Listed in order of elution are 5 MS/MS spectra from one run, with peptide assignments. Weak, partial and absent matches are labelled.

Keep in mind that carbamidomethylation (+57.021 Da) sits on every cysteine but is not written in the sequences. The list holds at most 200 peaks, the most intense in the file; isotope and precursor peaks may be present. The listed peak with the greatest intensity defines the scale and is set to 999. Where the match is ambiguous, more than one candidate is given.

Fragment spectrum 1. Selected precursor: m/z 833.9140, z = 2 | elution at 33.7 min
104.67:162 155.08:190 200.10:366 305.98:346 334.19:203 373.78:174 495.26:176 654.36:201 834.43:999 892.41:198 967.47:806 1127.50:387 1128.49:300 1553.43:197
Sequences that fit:
1. AGALQVCPTDSYTKR: high
Modified residues: only the fixed ones; Bond coverage: 4 of 14; Precursor neutral mass: 1665.813 Da
Marked peaks:
* 654.36 = y5
* 967.47 = y8
* 1127.50 = y9
* 200.10 = b3

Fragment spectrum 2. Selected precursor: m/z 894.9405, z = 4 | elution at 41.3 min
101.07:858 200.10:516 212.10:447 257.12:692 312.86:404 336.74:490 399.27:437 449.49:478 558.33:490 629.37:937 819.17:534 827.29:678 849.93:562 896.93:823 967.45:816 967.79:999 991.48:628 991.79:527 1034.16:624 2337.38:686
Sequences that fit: not identified
Precursor neutral mass: 3575.733 Da

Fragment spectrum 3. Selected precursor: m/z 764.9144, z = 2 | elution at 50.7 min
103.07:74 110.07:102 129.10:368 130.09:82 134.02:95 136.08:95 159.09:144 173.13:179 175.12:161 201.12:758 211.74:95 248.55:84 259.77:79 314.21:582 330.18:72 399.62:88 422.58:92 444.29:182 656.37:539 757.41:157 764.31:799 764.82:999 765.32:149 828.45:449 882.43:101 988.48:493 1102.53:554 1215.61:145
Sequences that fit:
1. SILLNCATPDAVVR: very high
Modified residues: only the fixed ones; Bond coverage: 9 of 13; Precursor neutral mass: 1527.814 Da
Marked peaks:
* 175.12 = y1
* 444.29 = y4
* 656.37 = y6
* 757.41 = y7
* 828.45 = y8
* 988.48 = y9
* 1102.53 = y10
* 1215.61 = y11
* 201.12 = b2
* 314.21 = b3
* 173.13 = a2

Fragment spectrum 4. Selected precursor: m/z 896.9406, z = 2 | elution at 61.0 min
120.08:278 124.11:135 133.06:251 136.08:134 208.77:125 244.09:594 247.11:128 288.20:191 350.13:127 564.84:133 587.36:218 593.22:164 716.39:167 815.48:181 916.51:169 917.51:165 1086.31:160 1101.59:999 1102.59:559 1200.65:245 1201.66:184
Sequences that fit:
1. DQSDFVGQTVELGELR: high
Modified residues: none; Bond coverage: 7 of 15; Precursor neutral mass: 1791.867 Da
Marked peaks:
* 288.20 = y2
* 587.36 = y5
* 716.39 = y6
* 916.51 = y8
* 1101.59 = y10
* 1200.65 = y11
* 244.09 = b2
* 593.22 = b5
* 350.13 = int. SDF
* 120.08 = F immonium
* 917.51 = y8 iso1
* 1102.59 = y10 iso1
* 1201.66 = y11 iso1

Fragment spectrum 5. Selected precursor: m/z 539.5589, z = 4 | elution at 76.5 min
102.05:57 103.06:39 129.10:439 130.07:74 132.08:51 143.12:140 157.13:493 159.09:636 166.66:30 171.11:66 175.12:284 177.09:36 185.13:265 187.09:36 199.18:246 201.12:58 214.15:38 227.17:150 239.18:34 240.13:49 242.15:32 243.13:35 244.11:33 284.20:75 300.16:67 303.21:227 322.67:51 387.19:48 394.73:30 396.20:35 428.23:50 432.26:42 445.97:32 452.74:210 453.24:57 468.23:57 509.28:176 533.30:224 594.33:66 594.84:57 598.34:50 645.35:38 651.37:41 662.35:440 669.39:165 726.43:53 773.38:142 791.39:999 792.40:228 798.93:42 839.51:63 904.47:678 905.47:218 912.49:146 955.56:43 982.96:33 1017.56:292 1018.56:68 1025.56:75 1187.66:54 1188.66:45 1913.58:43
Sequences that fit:
1. LADLKQLWGLLIEETEKR: very high
Modified residues: none; Bond coverage: 13 of 17; Precursor neutral mass: 2154.206 Da
Marked peaks:
* 175.12 = y1
* 303.21 = y2
* 432.26 = y3
* 533.30 = y4
* 662.35 = y5
* 791.39 = y6
* 396.20 = y6^2
* 904.47 = y7
* 452.74 = y7^2
* 1017.56 = y8
* 509.28 = y8^2
* 1187.66 = y10
* 594.33 = y10^2
* 185.13 = b2
* 300.16 = b3
* 669.39 = b6
* 1025.56 = b9
* 322.67 = y5-H2O^2
* 773.38 = y6-H2O
* 387.19 = y6-H2O^2
* 798.93 = y13-H2O^2
* 651.37 = b6-H2O
* 157.13 = a2
* 143.12 = int. GL-CO
* 171.11 = int. GL
* 199.18 = int. LL-CO
* 214.15 = int. QL-CO
* 227.17 = int. LL
* 242.15 = int. QL
* 243.13 = int. IE
* 244.11 = int. WG
* 284.20 = int. GLL
* 102.05 = E immonium
* 159.09 = W immonium
* 453.24 = y7^2 iso1
* 594.84 = y10^2 iso1
* 792.40 = y6 iso1
* 1018.56 = y8 iso1
* 1188.66 = y10 iso1

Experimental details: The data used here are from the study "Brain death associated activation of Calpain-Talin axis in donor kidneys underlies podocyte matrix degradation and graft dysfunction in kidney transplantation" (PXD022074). The sample analysed here came from Homo sapiens. Biopsies homogenised in RIPA with inhibitors; pools of five per outcome separated by SDS-PAGE, lanes cut into horizontal slices, in-gel reduction, alkylation and trypsin digestion; nano-UHPLC-MS/MS on Q Exactive HF, label-free. Recorded for this sample: run type: fraction series; material: kidney cortex biopsy, pooled; fraction: gel slice 04. Proteins were proteolysed with trypsin. Instrument: Q Exactive HF.